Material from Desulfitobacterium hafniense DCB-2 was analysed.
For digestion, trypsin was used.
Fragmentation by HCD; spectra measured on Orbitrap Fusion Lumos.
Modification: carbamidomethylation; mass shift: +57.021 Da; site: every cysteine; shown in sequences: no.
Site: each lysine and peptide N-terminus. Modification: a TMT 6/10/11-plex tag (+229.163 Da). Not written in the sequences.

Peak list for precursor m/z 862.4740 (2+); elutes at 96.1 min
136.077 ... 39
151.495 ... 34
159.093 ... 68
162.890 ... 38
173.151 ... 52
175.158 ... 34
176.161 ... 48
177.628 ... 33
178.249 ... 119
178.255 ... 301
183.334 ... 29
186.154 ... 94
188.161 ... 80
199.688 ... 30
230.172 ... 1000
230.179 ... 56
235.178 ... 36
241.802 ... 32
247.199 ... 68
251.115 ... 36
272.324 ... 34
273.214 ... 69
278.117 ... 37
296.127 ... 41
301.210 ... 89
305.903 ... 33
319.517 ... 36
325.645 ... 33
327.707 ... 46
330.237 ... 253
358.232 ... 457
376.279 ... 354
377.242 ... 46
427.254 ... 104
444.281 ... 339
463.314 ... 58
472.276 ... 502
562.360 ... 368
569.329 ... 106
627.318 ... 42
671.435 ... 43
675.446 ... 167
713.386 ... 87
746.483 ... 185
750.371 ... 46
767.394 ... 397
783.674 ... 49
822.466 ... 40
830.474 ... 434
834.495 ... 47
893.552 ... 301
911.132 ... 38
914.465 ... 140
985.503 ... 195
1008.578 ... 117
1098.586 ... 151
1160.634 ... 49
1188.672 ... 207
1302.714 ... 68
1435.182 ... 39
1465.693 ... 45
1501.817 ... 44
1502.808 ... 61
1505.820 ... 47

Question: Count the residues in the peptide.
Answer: 10 residues in total.

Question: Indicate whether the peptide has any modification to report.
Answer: Yes, the peptide carries oxidation on M4.

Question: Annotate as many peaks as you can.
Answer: 376.28 (y1); 562.36 (y2); 675.45 (y3); 746.48 (y4); 893.55 (y5); 1008.58 (y6); 358.23 (b1); 472.28 (b2); 569.33 (b3); 1188.67 (y8-CH4SO); 1302.71 (y9-CH4SO); 767.39 (b5-CH4SO); 914.47 (b6-CH4SO); 985.50 (b7-CH4SO); 1098.59 (b8-CH4SO); 330.24 (a1); 444.28 (a2); 830.47 (precursor-CH4SO++); 159.09 (imm W); 230.17 (cleaved tag)

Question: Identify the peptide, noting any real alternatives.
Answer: QNPM[+15.9949]DFALWK (secure, 99%)

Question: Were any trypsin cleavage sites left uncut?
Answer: Missed sites: 0.

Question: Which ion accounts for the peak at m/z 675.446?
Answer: The identity of the m/z 675.446 peak is y3: the last 3 residues (LWK), charge 1+.

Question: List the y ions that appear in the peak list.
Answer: y1, y2, y3, y4, y5 and y6.

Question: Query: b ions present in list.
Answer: b1, b2 and b3.